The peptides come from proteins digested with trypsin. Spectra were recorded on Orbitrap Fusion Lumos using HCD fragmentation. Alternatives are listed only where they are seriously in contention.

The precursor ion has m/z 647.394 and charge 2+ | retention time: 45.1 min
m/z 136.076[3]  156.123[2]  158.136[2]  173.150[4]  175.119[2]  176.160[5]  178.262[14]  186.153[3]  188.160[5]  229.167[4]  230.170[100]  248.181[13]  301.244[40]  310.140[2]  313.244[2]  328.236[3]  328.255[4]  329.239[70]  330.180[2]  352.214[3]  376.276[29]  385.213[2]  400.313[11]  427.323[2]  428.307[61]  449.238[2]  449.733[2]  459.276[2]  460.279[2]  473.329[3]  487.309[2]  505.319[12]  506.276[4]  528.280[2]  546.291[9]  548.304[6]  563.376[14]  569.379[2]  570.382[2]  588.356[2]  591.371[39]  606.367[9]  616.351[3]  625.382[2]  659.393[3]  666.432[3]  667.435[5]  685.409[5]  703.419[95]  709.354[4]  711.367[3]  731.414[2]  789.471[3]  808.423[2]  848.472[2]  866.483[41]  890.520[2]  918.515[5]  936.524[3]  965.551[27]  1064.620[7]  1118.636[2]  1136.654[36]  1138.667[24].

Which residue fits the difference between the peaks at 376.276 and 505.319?
The residue matching the gap of 129.043 is glutamate (E), residue mass 129.043.

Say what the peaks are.
376.276 (y1 +K[+229.1629]), 505.319 (y2 +E), 606.367 (y3 +T), 703.419 (y4 +P), 352.214 (y4^2), 866.483 (y5 +Y), 965.551 (y6 +V), 329.239 (b1 +[+229.1629]-V), 428.307 (b2 +V), 591.371 (b3 +Y), 789.471 (b5 +PT), 918.515 (b6 +E), 487.309 (y2-H2O), 588.356 (y3-H2O), 685.409 (y4-H2O), 848.472 (y5-H2O), 301.244 (a1), 400.313 (a2), 563.376 (a3), 890.520 (a6), 136.076 (imm. Y), 230.170 (cleaved tag)

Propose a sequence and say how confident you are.
- [+229.1629]-VVYPTEK[+229.1629], 99%

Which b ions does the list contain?
b1, b2, b3, b5 and b6.